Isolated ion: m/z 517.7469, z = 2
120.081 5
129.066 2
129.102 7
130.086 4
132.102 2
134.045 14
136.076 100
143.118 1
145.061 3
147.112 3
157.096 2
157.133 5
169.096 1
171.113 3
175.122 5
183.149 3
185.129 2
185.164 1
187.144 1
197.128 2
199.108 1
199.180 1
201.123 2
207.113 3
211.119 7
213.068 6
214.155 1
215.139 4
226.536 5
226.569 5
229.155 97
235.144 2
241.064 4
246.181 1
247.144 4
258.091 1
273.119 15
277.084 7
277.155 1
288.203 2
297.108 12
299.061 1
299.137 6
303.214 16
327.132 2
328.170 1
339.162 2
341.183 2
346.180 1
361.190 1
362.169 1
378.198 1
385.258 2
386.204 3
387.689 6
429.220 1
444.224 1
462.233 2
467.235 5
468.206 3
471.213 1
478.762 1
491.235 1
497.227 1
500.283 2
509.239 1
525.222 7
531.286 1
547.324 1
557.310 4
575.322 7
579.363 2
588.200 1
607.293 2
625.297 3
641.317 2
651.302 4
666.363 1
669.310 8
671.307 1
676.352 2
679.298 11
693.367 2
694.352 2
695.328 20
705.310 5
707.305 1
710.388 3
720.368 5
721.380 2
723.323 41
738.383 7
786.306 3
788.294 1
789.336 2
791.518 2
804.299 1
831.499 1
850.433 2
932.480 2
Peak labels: y1+ = 134.045, y2+ = 297.108, b3+ = 361.190, b4+ = 462.233, b5+ = 575.322, b6+ = 738.383, b4-H2O+ = 444.224, b5-H2O+ = 557.310, b6-H2O+ = 720.368, a5+ = 547.324, a6+ = 710.388, int(MTI-H2O) = 328.170, int(MTI) = 346.180, int(MTIY) = 509.239, immonium Y = 136.076
Proposed sequence: KTMTIYYD, tentative
Neutral mass: 1033.479 Da

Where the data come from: The sample under study is from Fervidobacterium changbaicum. The sample: strain: CBS-1; genome: CP026721. Cleaved with trypsin. The measurements were made on Orbitrap Exploris 480.